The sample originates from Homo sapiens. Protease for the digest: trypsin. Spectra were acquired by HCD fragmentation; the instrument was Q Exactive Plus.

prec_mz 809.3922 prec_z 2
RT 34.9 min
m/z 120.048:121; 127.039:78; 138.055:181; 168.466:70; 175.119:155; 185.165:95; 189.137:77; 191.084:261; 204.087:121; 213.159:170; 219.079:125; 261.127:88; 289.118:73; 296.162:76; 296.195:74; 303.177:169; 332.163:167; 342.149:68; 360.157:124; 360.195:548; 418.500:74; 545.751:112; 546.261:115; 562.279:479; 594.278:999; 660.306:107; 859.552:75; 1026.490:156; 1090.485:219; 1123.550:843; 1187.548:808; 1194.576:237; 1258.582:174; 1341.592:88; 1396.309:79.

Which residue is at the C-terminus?
Residue: arginine (R).

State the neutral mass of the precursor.
It comes to 1616.770 Da, via (m/z − 1.00728) × 2.

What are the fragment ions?
175.12,y1
303.18,y2
546.26,y4
660.31,y5
545.75,y9^2
1187.55,y10
594.28,y10^2
1258.58,y11
213.16,b2
360.20,b3
1026.49,y9-CH4SO
1123.55,y10-CH4SO
562.28,y10-CH4SO^2
296.20,b3-CH4SO
185.17,a2
191.08,int(M[+15.9949]A-CO)
219.08,int(M[+15.9949]A)
261.13,int(LM[+15.9949])
332.16,int(LM[+15.9949]A)

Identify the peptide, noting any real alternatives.
VLM[+15.9949]APPSM[+15.9949]VNNEQR
Assignment confidence: secure
Competing matches: none found

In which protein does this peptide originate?
Exportin-4 (XPO4, Q9C0E2), residues 21 to 34.

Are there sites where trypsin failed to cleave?
No, none.

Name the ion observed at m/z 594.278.
mz=594.278; ion=y10^2; description=the last 10 residues (PPSMVNNEQR), charge 2+